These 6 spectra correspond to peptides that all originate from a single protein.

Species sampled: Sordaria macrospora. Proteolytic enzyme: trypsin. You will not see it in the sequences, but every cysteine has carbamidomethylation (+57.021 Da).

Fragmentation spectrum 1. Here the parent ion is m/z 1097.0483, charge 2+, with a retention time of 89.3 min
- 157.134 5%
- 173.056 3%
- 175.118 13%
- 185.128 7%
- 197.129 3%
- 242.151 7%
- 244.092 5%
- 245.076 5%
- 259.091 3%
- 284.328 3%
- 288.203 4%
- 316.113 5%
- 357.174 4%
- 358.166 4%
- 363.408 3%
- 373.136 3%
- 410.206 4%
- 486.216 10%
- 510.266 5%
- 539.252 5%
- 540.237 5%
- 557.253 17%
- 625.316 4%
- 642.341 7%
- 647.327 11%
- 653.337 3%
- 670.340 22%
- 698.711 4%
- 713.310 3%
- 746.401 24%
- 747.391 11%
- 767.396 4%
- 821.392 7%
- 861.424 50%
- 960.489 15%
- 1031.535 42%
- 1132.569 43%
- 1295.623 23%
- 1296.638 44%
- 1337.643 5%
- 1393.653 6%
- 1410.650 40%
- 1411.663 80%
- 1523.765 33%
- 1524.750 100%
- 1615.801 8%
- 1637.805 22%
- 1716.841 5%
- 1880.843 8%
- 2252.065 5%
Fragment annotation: 175.118 y1 +R, 288.203 y2 +L, 647.327 y5 +CQA, 746.401 y6 +V, 861.424 y7 +D, 960.489 y8 +V, 1031.535 y9 +A, 1132.569 y10 +T, 1295.623 y11 +Y, 1410.650 y12 +D, 1523.765 y13 +I, 185.128 b2 +AL, 242.151 b3 +G, 557.253 b6 +ADE, 670.340 b7 +I, 1393.653 y12-NH3, 410.206 b5-H2O, 539.252 b6-H2O, 157.134 a2, 642.341 a7, 244.092 GAD internal, 245.076 DE internal, 316.113 ADE internal, 357.174 LGAD internal, 373.136 GADE internal
Call: ALGADEIIDYTAVDVCQALR
Estimated probability: 0.99

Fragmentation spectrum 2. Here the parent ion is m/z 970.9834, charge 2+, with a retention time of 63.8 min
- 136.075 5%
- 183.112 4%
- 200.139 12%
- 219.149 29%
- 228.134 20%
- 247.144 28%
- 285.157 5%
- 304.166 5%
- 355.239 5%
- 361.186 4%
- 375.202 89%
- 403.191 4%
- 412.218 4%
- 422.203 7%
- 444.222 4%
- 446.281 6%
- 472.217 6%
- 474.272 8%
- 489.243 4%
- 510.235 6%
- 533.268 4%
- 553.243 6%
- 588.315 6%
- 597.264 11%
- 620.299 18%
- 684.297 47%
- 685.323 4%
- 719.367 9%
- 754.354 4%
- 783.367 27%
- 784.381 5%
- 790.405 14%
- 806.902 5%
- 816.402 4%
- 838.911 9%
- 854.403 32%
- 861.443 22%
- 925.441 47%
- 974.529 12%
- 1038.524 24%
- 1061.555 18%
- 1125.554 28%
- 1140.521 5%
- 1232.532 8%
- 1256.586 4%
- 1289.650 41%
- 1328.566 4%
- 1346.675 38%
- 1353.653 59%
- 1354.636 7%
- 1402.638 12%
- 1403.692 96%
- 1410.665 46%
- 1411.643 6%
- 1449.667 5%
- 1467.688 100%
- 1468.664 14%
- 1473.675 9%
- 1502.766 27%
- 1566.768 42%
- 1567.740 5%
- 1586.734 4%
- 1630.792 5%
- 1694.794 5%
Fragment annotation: 510.235 y4, 597.264 y5 +S, 684.297 y6 +S, 783.367 y7 +V, 854.403 y8 +A, 925.441 y9 +A, 1038.524 y10 +L, 1125.554 y11 +S, 1256.586 y12 +M, 1353.653 y13 +P, 1410.665 y14 +G, 1467.688 y15 +G, 1566.768 y16 +V, 247.144 b2 +FV, 375.202 b3 +Q, 474.272 b4 +V, 588.315 b6 +GG, 816.402 b8 +PM, 533.268 y5-CH4SO, 620.299 y6-CH4SO, 719.367 y7-CH4SO, 790.405 y8-CH4SO, 861.443 y9-CH4SO, 974.529 y10-CH4SO, 1061.555 y11-CH4SO, 1289.650 y13-CH4SO, 1346.675 y14-CH4SO, 1403.692 y15-CH4SO, 1449.667 y15-H2O, 1502.766 y16-CH4SO, 838.911 y17-H2O²⁺, 219.149 a2, 200.139 VQ-CO internal, 228.134 VQ internal, 285.157 QVG internal
Call: FVQVGGPMSLAAVSSTM(ox)SR
Estimated probability: 0.99
Probable second peptide in the scan: LLQLAGIEDAYTSSSGSTK (2+, m/z 970.99): 754.354 y8, 1232.532 y12, 1402.638 y14, 1473.675 y15

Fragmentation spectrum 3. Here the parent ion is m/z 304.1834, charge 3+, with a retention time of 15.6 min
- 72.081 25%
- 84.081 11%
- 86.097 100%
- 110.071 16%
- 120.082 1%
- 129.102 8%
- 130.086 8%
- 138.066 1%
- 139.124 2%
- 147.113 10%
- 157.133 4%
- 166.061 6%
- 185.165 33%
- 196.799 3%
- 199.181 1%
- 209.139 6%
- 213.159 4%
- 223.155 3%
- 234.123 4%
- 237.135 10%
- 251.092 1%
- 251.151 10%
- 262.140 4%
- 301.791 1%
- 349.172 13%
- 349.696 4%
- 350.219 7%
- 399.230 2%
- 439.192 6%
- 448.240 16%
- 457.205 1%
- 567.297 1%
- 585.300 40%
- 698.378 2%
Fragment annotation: 147.113 y1 +K, 262.140 y2 +D, 349.172 y3 +S, 448.240 y4 +V, 585.300 y5 +H, 698.378 y6 +I, 349.696 y6²⁺, 399.230 y7²⁺ +V, 213.159 b2 +LV, 129.102 y1-H2O, 130.086 y1-NH3, 185.165 a2, 209.139 HV-CO internal, 223.155 IH-CO internal, 237.135 HV internal, 251.151 IH internal, 350.219 VIH internal, 439.192 HVSD internal, 72.081 Imm-V, 84.081 Imm-K-NH3, 86.097 Imm-L/I, 110.071 Imm-H
Call: LVIHVSDK
Estimated probability: 0.99

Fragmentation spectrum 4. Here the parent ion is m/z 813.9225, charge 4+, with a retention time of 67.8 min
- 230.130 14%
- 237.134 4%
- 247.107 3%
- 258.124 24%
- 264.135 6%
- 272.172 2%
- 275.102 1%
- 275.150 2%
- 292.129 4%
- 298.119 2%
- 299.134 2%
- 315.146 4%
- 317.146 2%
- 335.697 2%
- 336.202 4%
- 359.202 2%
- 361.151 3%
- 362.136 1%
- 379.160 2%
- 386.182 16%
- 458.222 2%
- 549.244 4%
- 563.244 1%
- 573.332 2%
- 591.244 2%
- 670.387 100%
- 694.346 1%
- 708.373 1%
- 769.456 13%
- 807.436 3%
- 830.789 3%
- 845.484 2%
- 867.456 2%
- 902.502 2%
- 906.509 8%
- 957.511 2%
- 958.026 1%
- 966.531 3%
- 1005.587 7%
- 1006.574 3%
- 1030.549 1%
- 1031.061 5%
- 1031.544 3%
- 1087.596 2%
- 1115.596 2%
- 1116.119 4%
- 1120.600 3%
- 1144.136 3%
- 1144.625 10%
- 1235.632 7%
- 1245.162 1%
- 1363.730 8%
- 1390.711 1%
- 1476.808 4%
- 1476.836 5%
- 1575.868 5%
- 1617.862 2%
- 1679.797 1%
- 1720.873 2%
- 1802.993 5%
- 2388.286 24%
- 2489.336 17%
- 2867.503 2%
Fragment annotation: 272.172 y2 +PR, 359.202 y3 +S, 573.332 y5 +TL, 670.387 y6 +P, 335.697 y6²⁺, 769.456 y7 +V, 906.509 y8 +H, 1005.587 y9 +V, 1120.600 y10 +D, 1235.632 y11 +D, 1363.730 y12 +K, 1476.808 y13 +L, 1575.868 y14 +V, 1802.993 y16 +NL, 1030.549 y18²⁺ +EQ, 1115.596 y20²⁺ +GL, 1144.136 y21²⁺ +G, 2388.286 y22 +T, 2489.336 y23 +T, 1245.162 y23²⁺, 2867.503 y26 +YSQ, 258.124 b2 +AW, 386.182 b3 +Q, 549.244 b4 +Y, 957.511 y17-NH3²⁺, 230.130 a2, 237.134 VH internal, 264.135 QY-CO internal, 292.129 QY internal, 299.134 SQT-H2O internal, 315.146 WQ internal, 317.146 SQT internal, 336.202 VHV internal, 361.151 QYS-H2O internal, 379.160 QYS internal, 458.222 KDDV internal
Call: AWQYSQTTGGLEQNLVLKDDVHVPTLSPR
Estimated probability: 0.99

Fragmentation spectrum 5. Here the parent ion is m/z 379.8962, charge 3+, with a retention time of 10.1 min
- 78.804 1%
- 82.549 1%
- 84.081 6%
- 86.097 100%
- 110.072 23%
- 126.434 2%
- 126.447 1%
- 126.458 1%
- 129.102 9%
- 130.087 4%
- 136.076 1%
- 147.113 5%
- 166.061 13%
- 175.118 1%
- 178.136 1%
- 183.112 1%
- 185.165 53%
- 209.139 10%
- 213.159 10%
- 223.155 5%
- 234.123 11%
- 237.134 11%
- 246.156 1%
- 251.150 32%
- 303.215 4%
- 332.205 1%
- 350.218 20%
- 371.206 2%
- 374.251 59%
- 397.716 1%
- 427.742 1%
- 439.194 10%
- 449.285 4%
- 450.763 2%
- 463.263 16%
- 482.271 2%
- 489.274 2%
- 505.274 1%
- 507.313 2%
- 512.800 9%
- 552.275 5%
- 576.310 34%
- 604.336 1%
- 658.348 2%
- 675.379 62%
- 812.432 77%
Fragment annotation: 246.156 y2 +RA, 374.251 y3 +K, 489.274 y4 +D, 576.310 y5 +S, 675.379 y6 +V, 812.432 y7 +H, 463.263 y8²⁺ +I, 512.800 y9²⁺ +V, 213.159 b2 +LV, 658.348 y6-NH3, 397.716 y7-H2O²⁺, 185.165 a2, 209.139 HV-CO internal, 223.155 IH-CO internal, 237.134 HV internal, 251.150 IH internal, 350.218 VIH internal, 439.194 HVSD internal, 449.285 VIHV internal, 84.081 Imm-K-NH3, 86.097 Imm-L/I, 110.072 Imm-H
Call: LVIHVSDKRA
Estimated probability: 0.99

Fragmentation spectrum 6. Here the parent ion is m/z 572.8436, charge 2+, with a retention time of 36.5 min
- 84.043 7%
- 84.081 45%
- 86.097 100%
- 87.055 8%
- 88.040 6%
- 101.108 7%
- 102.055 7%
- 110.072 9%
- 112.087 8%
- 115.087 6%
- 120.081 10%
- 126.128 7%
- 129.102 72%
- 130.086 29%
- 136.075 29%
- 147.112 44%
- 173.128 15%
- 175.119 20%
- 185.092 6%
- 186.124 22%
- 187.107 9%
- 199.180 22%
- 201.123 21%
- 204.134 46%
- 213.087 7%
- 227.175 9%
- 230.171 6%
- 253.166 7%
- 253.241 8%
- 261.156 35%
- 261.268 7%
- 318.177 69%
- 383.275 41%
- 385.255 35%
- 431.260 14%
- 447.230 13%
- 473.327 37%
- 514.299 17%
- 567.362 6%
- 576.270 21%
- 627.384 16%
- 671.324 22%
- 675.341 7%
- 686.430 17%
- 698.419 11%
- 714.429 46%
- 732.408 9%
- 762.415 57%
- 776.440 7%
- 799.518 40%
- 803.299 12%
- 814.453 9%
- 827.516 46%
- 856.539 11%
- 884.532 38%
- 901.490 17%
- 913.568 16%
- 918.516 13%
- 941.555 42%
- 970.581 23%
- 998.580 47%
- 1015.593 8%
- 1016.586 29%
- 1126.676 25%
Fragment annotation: 147.112 y1 +K, 204.134 y2 +G, 261.156 y3 +G, 318.177 y4 +G, 431.260 y5 +L, 762.415 y8 +PSF, 918.516 y9 +R, 227.175 b2 +LL, 383.275 b3 +R, 567.362 b5 +PS, 714.429 b6 +F, 827.516 b7 +L, 884.532 b8 +G, 941.555 b9 +G, 998.580 b10 +G, 129.102 y1-H2O, 130.086 y1-NH3, 186.124 y2-H2O, 187.107 y2-NH3, 901.490 y9-NH3, 199.180 a2, 686.430 a6, 799.518 a7, 856.539 a8, 913.568 a9, 970.581 a10, 185.092 PS internal, 84.081 Imm-K-NH3, 86.097 Imm-L/I, 101.108 Imm-K, 112.087 Imm-R-NH3, 120.081 Imm-F
Call: LLRPSFLGGGK
Estimated probability: 0.99
Probable second peptide in the scan: AM(ox)HSSTGDVDALEPLR (3+, m/z 572.27): 175.119 y1, 385.255 y3, 514.299 y4, 627.384 y5, 698.419 y6, 803.299 b8

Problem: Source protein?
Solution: Enoyl reductase (ER) domain-containing protein (SMACR_05628, A0A8S8ZIR0).

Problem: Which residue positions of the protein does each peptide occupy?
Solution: AWQYSQTTGGLEQNLVLKDDVHVPTLSPR (11-39), ALGADEIIDYTAVDVCQALR (200-219), FVQVGGPMSLAAVSSTMSR (252-270), LLRPSFLGGGK (271-281), LVIHVSDK (338-345), LVIHVSDKRA (338-347).

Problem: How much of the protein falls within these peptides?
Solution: The covered part amounts to 89 of 347 residues (26%).